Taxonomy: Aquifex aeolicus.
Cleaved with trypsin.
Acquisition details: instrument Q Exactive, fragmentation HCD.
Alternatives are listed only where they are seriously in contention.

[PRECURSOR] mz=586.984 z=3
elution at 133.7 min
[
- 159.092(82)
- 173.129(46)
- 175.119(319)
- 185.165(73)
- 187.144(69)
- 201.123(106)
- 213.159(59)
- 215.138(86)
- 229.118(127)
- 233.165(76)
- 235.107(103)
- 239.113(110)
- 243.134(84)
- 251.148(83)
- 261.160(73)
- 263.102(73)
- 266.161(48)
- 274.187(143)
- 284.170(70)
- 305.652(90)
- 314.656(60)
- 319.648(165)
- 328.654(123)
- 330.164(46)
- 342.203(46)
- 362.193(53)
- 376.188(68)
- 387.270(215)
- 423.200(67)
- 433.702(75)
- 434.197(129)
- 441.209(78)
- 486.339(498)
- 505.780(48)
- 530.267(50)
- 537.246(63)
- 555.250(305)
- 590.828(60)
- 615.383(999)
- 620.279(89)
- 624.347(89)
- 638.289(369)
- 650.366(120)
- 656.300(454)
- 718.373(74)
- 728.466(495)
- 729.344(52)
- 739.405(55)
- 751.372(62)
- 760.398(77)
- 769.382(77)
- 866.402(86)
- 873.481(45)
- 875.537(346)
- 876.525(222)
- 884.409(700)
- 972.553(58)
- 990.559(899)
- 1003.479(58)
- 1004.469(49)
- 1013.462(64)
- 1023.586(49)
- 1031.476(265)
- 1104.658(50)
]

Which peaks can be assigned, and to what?
y1 = 175.119, internal-VL-CO = 185.165, internal-TL-CO = 187.144, internal-LD-CO = 201.123, internal-VL = 213.159, internal-TL = 215.138, internal-LD = 229.118, internal-FL-CO = 233.165, internal-DF-CO = 235.107, b2 = 239.113, internal-LE = 243.134, internal-FL = 261.160, internal-DF = 263.102, y2 = 274.187, b6-H2O^2+ = 319.648, b6^2+ = 328.654, internal-TLD = 330.164, internal-LEV = 342.203, b7-H2O^2+ = 376.188, y3 = 387.270, b4-H2O = 423.200, b8-H2O^2+ = 433.702, b8-NH3^2+ = 434.197, b4 = 441.209, y4 = 486.339, b5-H2O = 537.246, b5 = 555.250, y5 = 615.383, b6-H2O = 638.289, b6 = 656.300, y6 = 728.466, b7-H2O = 751.372, b7 = 769.382, b8-H2O = 866.402, y7 = 875.537, b8 = 884.409, y8-H2O = 972.553, y8 = 990.559, a9 = 1003.479, b9-H2O = 1013.462, b9 = 1031.476

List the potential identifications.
{"HTTTNTLDFLEVLVR": "high"}

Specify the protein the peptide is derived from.
Serine aminopeptidase S33 domain-containing protein (aq_1571, O67515), residues 53 to 67.

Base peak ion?
Assignment for m/z 615.383: y5, i.e. the last 5 residues (EVLVR), charge 1+.

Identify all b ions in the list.
b2, b4, b5, b6, b7, b8 and b9.